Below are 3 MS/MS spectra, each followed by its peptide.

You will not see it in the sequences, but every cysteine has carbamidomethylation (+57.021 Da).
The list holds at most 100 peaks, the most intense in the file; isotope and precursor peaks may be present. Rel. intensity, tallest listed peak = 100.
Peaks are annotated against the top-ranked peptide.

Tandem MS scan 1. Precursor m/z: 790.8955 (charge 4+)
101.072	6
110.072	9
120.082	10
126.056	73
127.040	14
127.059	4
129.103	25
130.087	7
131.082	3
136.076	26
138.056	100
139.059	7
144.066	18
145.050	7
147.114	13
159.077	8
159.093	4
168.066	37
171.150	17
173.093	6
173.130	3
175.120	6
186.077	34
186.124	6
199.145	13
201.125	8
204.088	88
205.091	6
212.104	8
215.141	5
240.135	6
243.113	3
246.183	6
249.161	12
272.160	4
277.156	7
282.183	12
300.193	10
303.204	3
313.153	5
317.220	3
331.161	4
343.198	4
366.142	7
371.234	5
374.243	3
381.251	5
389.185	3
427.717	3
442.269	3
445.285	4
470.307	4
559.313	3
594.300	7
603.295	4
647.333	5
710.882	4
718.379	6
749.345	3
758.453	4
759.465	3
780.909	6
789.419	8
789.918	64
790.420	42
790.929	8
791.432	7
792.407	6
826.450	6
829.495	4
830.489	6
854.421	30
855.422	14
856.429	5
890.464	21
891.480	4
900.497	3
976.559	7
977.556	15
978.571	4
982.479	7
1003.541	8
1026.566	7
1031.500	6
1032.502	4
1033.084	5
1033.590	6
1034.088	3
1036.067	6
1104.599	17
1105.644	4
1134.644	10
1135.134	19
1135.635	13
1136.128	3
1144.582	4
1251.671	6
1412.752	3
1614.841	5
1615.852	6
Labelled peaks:
147.11 → y1 +K
317.22 → y3 +IG
826.45 → y7
1026.57 → y9 +SI
199.15 → b2 +VV
300.19 → b3 +T
129.10 → y1-18
130.09 → y1-17
186.12 → y2-18
282.18 → b3-18
381.25 → b4-18
171.15 → a2
138.06 → HexNAc fragment oxonium
144.07 → HexNAc fragment oxonium
168.07 → HexNAc-2H2O oxonium
186.08 → HexNAc-H2O oxonium
204.09 → HexNAc oxonium
366.14 → HexHexNAc oxonium
1033.08 → Y0^2+
1134.64 → Y1^2+
131.08 → internal-GT-28
159.08 → internal-GT
173.13 → internal-VT-28
201.13 → internal-VT
272.16 → internal-TVA
343.20 → internal-TVAA
110.07 → imm H
139.06 → HexNAc fragment oxonium isotope
205.09 → HexNAc oxonium isotope
1033.59 → Y0^2+ isotope
1034.09 → Y0^2+ 2nd isotope
Interpretation: VVTVAALGTN[Glycan:HexNAc3Hex3]ISIHKDEIGK
Estimated confidence: 0.90
Stretches of unproven order: V4-I11, S12-I13, H14-E17, I18-G19

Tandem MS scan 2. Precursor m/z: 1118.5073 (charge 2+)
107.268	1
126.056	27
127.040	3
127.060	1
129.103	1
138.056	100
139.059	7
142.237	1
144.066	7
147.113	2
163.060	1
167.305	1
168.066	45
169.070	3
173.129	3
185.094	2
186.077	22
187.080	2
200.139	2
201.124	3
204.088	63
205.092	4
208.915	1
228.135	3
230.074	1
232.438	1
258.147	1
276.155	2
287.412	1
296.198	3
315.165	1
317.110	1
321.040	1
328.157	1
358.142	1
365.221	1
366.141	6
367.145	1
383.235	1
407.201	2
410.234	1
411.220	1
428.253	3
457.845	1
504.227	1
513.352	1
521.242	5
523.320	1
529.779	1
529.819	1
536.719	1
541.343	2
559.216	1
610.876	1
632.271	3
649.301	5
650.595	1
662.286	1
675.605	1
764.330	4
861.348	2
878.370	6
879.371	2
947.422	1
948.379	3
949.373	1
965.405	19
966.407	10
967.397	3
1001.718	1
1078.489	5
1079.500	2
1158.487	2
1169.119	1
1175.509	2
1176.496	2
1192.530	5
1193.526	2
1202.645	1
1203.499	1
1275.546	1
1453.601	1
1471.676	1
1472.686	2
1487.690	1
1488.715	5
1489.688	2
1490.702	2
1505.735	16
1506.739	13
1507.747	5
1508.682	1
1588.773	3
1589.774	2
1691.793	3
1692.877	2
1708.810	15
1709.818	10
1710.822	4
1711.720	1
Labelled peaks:
147.11 → y1 +K
276.16 → y2 +E
407.20 → y3 +M
521.24 → y4 +N
649.30 → y5 +Q
764.33 → y6 +D
878.37 → y7 +N
965.41 → y8 +S
1078.49 → y9 +I
1192.53 → y10 +N
201.12 → b2 +LS
428.25 → b4 +IN
541.34 → b5 +I
129.10 → y1-18
258.15 → y2-18
632.27 → y5-17
861.35 → y7-17
948.38 → y8-17
1175.51 → y10-17
296.20 → b3-18
523.32 → b5-18
173.13 → a2
138.06 → HexNAc fragment oxonium
144.07 → HexNAc fragment oxonium
168.07 → HexNAc-2H2O oxonium
186.08 → HexNAc-H2O oxonium
204.09 → HexNAc oxonium
366.14 → HexHexNAc oxonium
1505.74 → Y0
1708.81 → Y1
200.14 → internal-IN-28
228.14 → internal-IN
315.17 → internal-SIN
317.11 → internal-SND
139.06 → HexNAc fragment oxonium isotope
169.07 → HexNAc-2H2O oxonium isotope
187.08 → HexNAc-H2O oxonium isotope
205.09 → HexNAc oxonium isotope
367.15 → HexHexNAc oxonium isotope
879.37 → y7 isotope
966.41 → y8 isotope
1079.50 → y9 isotope
1193.53 → y10 isotope
1506.74 → Y0 isotope
1507.75 → Y0 2nd isotope
1709.82 → Y1 isotope
1710.82 → Y1 2nd isotope
Interpretation: LSINISNDQNMEK carrying about 730 Da of N-glycan of unsettled composition
Estimated confidence: 0.90

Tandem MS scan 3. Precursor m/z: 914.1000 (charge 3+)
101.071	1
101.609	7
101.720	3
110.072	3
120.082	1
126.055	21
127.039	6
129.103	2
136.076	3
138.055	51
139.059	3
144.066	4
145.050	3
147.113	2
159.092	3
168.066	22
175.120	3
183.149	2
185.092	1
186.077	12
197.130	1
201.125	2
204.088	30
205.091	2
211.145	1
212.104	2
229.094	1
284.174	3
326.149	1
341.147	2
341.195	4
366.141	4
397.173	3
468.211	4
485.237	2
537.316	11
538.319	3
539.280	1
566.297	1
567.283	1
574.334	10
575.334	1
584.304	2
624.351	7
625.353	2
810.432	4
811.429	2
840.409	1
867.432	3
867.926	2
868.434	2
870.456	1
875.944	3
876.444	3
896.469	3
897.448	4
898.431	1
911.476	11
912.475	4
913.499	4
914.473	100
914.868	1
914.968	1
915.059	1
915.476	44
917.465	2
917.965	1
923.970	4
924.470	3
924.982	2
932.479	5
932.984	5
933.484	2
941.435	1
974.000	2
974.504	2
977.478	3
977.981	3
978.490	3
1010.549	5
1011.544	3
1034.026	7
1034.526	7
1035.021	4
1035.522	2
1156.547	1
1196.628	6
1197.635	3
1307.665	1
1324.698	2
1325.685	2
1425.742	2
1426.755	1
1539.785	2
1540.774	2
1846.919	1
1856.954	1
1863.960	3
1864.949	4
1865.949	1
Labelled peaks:
147.11 → y1 +K
284.17 → y2 +H
341.20 → y3 +G
537.32 → y5 +PV
624.35 → y6 +S
810.43 → y7 +W
911.48 → y8 +T
1010.55 → y9 +V
1196.63 → y10 +W
1324.70 → y11 +Q
1425.74 → y12 +T
1539.79 → y13 +N
875.94 → y15^2+ +PN
211.15 → b2 +IP
129.10 → y1-18
1307.67 → y11-17
867.43 → y15-17^2+
183.15 → a2
138.06 → HexNAc fragment oxonium
144.07 → HexNAc fragment oxonium
168.07 → HexNAc-2H2O oxonium
186.08 → HexNAc-H2O oxonium
204.09 → HexNAc oxonium
366.14 → HexHexNAc oxonium
932.48 → Y0^2+
1034.03 → Y1^2+
1863.96 → Y0
185.09 → internal-SP
197.13 → internal-PV
201.13 → internal-VT
212.10 → internal-PN
229.09 → internal-NN
326.15 → internal-PNN
101.07 → imm Q
110.07 → imm H
159.09 → imm W
139.06 → HexNAc fragment oxonium isotope
205.09 → HexNAc oxonium isotope
538.32 → y5 isotope
625.35 → y6 isotope
811.43 → y7 isotope
876.44 → y15^2+ isotope
912.48 → y8 isotope
932.98 → Y0^2+ isotope
933.48 → Y0^2+ 2nd isotope
1011.54 → y9 isotope
1034.53 → Y1^2+ isotope
1035.02 → Y1^2+ 2nd isotope
1035.52 → Y1^2+ 3rd isotope
1197.64 → y10 isotope
1426.76 → y12 isotope
1864.95 → Y0 isotope
1865.95 → Y0 2nd isotope
Interpretation: IPNNTQWVTWSPVGHK plus an N-glycan near 876 Da; its composition is open
Estimated confidence: 0.90

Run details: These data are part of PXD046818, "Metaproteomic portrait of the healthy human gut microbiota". Recorded for this sample: organism: human gut metagenome; material: feces; clinical group: healthy. Digestion was done with trypsin. Fragment spectra were generated by HCD and measured on orbitrap.